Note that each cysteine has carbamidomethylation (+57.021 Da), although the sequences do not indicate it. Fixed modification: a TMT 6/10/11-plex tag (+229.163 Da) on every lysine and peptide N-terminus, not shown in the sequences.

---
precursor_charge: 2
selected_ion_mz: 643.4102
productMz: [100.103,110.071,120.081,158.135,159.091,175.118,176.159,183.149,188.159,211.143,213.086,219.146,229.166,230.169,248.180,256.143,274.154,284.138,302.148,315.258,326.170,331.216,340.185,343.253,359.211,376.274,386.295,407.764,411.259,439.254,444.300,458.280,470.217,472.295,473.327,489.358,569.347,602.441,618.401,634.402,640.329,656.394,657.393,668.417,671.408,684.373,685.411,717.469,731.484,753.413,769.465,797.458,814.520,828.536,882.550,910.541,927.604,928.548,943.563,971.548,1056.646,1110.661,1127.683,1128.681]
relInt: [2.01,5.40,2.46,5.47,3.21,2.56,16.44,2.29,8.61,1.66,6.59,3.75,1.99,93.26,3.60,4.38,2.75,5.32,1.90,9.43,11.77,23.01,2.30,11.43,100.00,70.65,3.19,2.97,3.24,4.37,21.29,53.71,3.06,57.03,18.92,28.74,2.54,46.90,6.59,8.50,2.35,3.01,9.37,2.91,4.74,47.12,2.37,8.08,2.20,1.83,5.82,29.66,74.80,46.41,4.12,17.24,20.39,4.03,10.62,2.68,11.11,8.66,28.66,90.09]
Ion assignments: 376.27 y1+ +K, 489.36 y2+ +I, 602.44 y3+ +L, 717.47 y4+ +D, 814.52 y5+ +P, 407.76 y5++, 927.60 y6+ +L, 359.21 b1+ +E, 472.30 b2+ +L, 569.35 b3+ +P, 684.37 b4+ +D, 797.46 b5+ +L, 910.54 b6+ +I, 331.22 a1+, 444.30 a2+, 769.47 a5+, 882.55 a6+, 634.40 parent-H2O++, 183.15 int(LP-CO), 211.14 int(LP), 213.09 int(PD), 326.17 int(LPD), 439.25 int(LPDL), 230.17 whole tag
Potential peptides:
1. ELPDLIK (prob. 0.60)
2. ELPDILK (prob. 0.35)
The I/L forms fit the peaks equally well.
Precursor neutral mass: 1284.806 Da

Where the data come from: The sample comes from Nematostella vectensis. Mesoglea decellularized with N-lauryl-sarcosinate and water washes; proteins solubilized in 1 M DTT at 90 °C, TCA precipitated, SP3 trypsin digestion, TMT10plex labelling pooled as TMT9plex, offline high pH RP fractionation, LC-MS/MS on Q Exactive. Sample details: material: decellularized mesoglea (extracellular matrix). Proteolysis was carried out with trypsin. MS instrument: Q Exactive.